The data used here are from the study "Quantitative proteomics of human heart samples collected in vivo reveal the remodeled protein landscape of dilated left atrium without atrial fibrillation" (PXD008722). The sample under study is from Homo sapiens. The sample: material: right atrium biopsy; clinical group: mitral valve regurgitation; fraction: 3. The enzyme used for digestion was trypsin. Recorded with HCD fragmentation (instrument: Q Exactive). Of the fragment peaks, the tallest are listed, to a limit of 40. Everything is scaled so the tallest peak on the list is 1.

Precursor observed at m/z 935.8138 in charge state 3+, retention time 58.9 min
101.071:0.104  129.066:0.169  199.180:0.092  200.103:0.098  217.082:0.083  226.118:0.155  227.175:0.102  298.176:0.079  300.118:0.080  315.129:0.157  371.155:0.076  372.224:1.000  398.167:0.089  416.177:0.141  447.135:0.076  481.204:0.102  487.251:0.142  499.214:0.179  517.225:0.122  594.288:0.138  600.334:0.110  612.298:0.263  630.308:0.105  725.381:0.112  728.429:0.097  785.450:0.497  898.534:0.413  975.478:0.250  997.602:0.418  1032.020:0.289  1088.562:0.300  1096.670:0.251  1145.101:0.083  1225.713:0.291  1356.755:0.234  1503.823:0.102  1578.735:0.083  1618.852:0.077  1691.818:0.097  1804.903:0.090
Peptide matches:
1. GAADTTIILSDEDFMEVVLGKLDPQK, 0.99
Matched intensity: 90%; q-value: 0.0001; From protein: Peroxisomal multifunctional enzyme type 2 (HSD17B4, P51659); Residues: 682-707; Taxon: Homo sapiens; Precursor neutral mass: 2804.420 Da
Peak annotations: 101.071 [a(2)], 129.066 [b(2)], 199.180 [internal II-CO], 200.103 [b(3)], 217.082 [internal DT], 226.118 [internal PQ], 227.175 [internal II], 315.129 [b(4)], 372.224 [y(3)], 398.167 [b(5)-H2O], 416.177 [b(5)], 447.135 [internal SDED], 487.251 [y(4)], 499.214 [b(6)-H2O], 517.225 [b(6)], 600.334 [y(5)], 612.298 [b(7)-H2O], 630.308 [b(7)], 725.381 [b(8)-H2O], 728.429 [y(6)], 785.450 [y(7)], 898.534 [y(8)], 975.478 [y(17)++], 997.602 [y(9)], 1032.020 [y(18)++], 1088.562 [y(19)++], 1096.670 [y(10)], 1145.101 [y(20)++], 1225.713 [y(11)], 1356.755 [y(12)], 1503.823 [y(13)], 1618.852 [y(14)]